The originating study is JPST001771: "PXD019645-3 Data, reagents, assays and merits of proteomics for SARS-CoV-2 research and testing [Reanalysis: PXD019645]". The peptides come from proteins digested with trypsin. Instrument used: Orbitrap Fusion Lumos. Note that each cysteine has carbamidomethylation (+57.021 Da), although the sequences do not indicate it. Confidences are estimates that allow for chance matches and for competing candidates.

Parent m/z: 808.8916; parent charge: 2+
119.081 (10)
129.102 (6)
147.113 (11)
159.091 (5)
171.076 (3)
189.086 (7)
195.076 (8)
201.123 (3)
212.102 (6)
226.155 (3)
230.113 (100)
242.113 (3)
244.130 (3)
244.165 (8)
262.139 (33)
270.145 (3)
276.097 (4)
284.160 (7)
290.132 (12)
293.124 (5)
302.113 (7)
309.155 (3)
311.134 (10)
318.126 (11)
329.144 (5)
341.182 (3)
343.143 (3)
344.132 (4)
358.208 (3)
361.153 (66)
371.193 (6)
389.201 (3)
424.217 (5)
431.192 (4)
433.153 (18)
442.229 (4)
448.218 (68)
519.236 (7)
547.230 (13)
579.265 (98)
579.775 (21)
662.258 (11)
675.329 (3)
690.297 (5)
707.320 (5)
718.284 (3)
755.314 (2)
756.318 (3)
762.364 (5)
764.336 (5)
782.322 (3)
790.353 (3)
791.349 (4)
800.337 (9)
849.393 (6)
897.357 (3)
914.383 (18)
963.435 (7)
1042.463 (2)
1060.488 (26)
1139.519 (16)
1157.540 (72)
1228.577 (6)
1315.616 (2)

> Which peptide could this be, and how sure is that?
1. TSLSAPPNSSSTENPK: 0.99

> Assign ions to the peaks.
y1-H2O at 129.10, y1 at 147.11, b2-H2O at 171.08, b2 at 189.09, y2-H2O at 226.16, y2 at 244.17, b3-H2O at 284.16, internal-PPN at 309.16, y3-NH3 at 341.18, y3 at 358.21, b4-H2O at 371.19, b4 at 389.20, b5-H2O at 442.23, y6 at 675.33, y7 at 762.36, y8 at 849.39, y9 at 963.44, y10 at 1060.49, y11 at 1157.54, y12 at 1228.58, y13 at 1315.62

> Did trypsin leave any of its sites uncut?
There are none.

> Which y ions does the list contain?
y1, y2, y3, y6, y7, y8, y9, y10, y11, y12 and y13.

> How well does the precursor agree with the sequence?
Calculation gives m/z 808.8917, hence an error of -0.2 ppm.